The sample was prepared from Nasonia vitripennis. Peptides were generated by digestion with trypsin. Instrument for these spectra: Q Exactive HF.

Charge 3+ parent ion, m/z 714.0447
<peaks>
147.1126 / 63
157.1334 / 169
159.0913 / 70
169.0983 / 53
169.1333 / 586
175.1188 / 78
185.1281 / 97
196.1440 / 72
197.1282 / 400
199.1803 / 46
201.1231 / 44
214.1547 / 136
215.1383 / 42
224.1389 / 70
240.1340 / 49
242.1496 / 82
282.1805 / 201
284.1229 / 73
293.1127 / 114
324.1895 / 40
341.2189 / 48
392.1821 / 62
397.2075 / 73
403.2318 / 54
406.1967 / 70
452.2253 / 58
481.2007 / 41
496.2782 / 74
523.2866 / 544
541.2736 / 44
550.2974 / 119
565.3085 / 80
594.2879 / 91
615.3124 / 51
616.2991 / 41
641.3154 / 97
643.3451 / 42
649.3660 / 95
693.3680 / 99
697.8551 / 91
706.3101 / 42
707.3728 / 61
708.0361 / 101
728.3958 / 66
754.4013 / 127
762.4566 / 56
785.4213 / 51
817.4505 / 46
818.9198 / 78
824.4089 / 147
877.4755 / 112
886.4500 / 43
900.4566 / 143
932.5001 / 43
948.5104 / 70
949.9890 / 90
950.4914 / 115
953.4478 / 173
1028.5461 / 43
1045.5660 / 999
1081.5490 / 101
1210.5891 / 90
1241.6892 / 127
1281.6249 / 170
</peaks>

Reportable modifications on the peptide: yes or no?
Negative.

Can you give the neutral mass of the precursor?
2139.112 Da. Working: subtract the proton mass 1.00728 from the m/z, then multiply by 3.

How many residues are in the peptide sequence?
Peptide length = 17 residues.

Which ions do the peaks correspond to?
175.1188 [y1], 214.1547 [a2], 224.1389 [b2-H2O], 242.1496 [b2], 324.1895 [b3-NH3], 341.2189 [b3], 392.1821 [VYE internal], 406.1967 [YEL internal], 452.2253 [y3], 541.2736 [y8(2+)], 565.3085 [y4], 615.3124 [b5-H2O], 616.2991 [b5-NH3], 641.3154 [y10(2+)], 693.3680 [y5], 697.8551 [y11(2+)], 708.0361 [precursor-H2O(3+)], 728.3958 [b6-H2O], 754.4013 [y12(2+)], 818.9198 [y13(2+)], 824.4089 [y6], 900.4566 [y14(2+)], 949.9890 [y15(2+)], 950.4914 [y15(2+) isotope], 953.4478 [y7], 1081.5490 [y8], 1210.5891 [y9], 1281.6249 [y10]

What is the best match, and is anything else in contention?
QLVYELIAEKEMQLYNR 0.99
Likely co-fragmented peptide: ALPVPADIVFAANK (2+, m/z 713.41): 147.1126 [y1], 185.1281 [b2], 282.1805 [b3], 403.2318 [y4], 550.2974 [y5], 649.3660 [y6], 877.4755 [y8], 948.5104 [y9], 1045.5660 [y10], 1241.6892 [y12]